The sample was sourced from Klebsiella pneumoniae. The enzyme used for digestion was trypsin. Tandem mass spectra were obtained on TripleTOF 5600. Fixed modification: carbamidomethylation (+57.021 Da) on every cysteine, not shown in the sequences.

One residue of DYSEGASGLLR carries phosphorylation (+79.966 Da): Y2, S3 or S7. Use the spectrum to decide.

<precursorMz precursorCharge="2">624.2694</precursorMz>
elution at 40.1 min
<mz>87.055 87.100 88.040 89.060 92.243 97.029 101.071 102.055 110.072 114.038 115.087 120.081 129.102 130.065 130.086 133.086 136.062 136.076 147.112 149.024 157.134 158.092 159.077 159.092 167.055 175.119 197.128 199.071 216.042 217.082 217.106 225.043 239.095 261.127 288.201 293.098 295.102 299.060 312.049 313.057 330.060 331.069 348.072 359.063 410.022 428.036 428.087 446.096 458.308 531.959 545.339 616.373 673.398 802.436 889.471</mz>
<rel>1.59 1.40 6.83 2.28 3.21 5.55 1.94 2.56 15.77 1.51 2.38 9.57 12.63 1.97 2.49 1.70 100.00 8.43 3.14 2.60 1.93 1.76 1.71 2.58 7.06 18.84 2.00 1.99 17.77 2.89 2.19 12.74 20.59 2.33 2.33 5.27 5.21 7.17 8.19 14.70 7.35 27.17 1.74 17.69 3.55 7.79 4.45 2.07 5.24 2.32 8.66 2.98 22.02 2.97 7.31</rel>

Take b2 at 359.063 and y9 at 889.471: this evidence fits Y2 and not S3. Agreement with b2 at 359.063, y5 at 545.339 and y7 at 673.398 is found for Y2 but not for S7. The residue carrying it is Y2: DY[+79.9663]SEGASGLLR.

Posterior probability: 99%
Explained peaks:
  88.04 a1
  102.06 E immonium
  136.08 Y immonium
  158.09 y1-NH3
  175.12 y1
  216.04 Y(ph) immonium
  288.20 y2
  331.07 a2
  359.06 b2
  428.09 b3-H2O
  446.10 b3
  458.31 y4
  545.34 y5
  616.37 y6
  673.40 y7
  802.44 y8
  889.47 y9